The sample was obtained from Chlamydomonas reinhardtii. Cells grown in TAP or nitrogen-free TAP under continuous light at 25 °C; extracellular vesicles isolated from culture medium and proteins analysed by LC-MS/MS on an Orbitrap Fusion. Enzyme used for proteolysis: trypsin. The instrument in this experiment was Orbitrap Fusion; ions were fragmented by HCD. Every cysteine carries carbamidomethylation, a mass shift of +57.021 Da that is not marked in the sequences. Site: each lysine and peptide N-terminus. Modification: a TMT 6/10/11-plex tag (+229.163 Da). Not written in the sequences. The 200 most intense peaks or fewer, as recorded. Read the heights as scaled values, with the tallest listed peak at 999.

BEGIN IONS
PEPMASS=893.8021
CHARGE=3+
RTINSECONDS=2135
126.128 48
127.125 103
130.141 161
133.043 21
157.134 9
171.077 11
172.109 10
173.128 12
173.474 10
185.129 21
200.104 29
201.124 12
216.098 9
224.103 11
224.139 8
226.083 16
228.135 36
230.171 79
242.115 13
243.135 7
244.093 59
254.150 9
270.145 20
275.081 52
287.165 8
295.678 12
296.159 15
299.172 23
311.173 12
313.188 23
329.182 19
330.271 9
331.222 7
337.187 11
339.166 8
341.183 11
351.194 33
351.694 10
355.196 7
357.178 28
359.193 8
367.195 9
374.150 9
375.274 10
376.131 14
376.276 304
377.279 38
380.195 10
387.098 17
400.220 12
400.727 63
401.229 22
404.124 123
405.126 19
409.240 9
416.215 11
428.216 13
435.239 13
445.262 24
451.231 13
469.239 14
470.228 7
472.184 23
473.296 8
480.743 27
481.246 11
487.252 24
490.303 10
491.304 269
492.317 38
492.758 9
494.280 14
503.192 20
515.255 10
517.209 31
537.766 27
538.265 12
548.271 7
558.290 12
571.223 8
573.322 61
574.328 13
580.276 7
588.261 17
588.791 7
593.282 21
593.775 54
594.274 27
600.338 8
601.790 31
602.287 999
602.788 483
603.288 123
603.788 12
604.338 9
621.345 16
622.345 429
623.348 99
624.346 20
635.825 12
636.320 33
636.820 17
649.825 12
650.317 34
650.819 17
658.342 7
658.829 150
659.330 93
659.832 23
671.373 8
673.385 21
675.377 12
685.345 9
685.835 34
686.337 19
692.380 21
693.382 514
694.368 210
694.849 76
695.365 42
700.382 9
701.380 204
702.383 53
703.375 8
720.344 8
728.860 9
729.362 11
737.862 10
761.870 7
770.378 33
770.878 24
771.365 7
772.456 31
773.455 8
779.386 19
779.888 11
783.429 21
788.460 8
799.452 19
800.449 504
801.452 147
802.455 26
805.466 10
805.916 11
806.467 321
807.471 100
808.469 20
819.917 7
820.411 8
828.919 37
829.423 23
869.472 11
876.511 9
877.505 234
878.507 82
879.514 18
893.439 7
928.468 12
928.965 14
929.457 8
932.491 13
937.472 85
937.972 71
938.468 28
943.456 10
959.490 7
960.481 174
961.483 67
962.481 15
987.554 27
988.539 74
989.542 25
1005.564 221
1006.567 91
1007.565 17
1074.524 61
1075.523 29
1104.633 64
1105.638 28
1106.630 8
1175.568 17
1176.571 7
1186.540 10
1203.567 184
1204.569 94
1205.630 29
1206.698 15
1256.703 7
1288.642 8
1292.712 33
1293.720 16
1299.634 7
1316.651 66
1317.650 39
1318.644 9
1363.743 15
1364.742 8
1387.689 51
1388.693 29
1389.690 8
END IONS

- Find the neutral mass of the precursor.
  Neutral mass: 2678.384 Da; formula: (m/z − 1.00728) × 3.

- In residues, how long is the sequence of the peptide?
  It contains 20 residues.

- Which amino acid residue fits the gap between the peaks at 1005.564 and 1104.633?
  Measured gap 99.069 versus residue mass 99.068: a match to valine (V).

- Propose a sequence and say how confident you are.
  TNQQVCNELASTVQALAMDK (confidence 99%)

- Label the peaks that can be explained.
  376.276 y1+
491.304 y2+
622.345 y3+
693.382 y4+
806.467 y5+
877.505 y6+
1005.564 y7+
1104.633 y8+
1292.712 y10+
1363.743 y11+
331.222 b1+
445.262 b2+
573.322 b3+
701.380 b4+
800.449 b5+
960.481 b6+
1074.524 b7+
1203.567 b8+
1316.651 b9+
1387.689 b10+
473.296 y2-H2O+
604.338 y3-H2O+
675.377 y4-H2O+
788.460 y5-H2O+
987.554 y7-H2O+
988.539 y7-NH3+
494.280 y7-H2O++
783.429 b5-NH3+
943.456 b6-NH3+
1186.540 b8-NH3+
1299.634 b9-NH3+
673.385 a4+
772.456 a5+
932.491 a6+
1175.568 a8+
157.134 internal-LA-CO
172.109 internal-QA-CO
173.128 internal-TV-CO
185.129 internal-LA
200.104 internal-QA
201.124 internal-TV
216.098 internal-NE-CO
226.083 internal-NE-H2O
228.135 internal-QV
243.135 internal-EL
244.093 internal-NE
275.081 internal-CN
299.172 internal-VQA
311.173 internal-TVQ-H2O
313.188 internal-QAL
329.182 internal-TVQ
339.166 internal-NEL-H2O
357.178 internal-NEL
359.193 internal-ASTV
374.150 internal-VCN
400.220 internal-TVQA
404.124 internal-CNE
416.215 internal-STVQ
428.216 internal-NELA
503.192 internal-VCNE
517.209 internal-CNEL
133.043 Imm-C(cam)
230.171 intact tag
126.128 tag reporter
127.125 tag reporter
130.141 tag reporter
377.279 y1+ isotope
405.126 internal-CNE isotope
574.328 b3+ isotope
623.348 y3+ isotope
624.346 y3+ 2nd isotope
702.383 b4+ isotope
773.455 a5+ isotope
801.452 b5+ isotope
802.455 b5+ 2nd isotope
807.471 y5+ isotope
808.469 y5+ 2nd isotope
878.507 y6+ isotope
879.514 y6+ 2nd isotope
961.483 b6+ isotope
962.481 b6+ 2nd isotope
989.542 y7-NH3+ isotope
1006.567 y7+ isotope
1007.565 y7+ 2nd isotope
1075.523 b7+ isotope
1105.638 y8+ isotope
1176.571 a8+ isotope
1204.569 b8+ isotope
1293.720 y10+ isotope
1317.650 b9+ isotope
1318.644 b9+ 2nd isotope
1364.742 y11+ isotope
1388.693 b10+ isotope
1389.690 b10+ 2nd isotope

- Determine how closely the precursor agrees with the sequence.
  The theoretical m/z is 893.7997, which gives an error of +2.7 ppm.

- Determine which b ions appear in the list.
  b1, b2, b3, b4, b5, b6, b7, b8, b9 and b10.

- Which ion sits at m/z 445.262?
  You are looking at b2+ at m/z 445.262, which corresponds to the first 2 residues (TN), charge 1+.

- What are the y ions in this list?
  y1, y2, y3, y4, y5, y6, y7, y8, y10 and y11.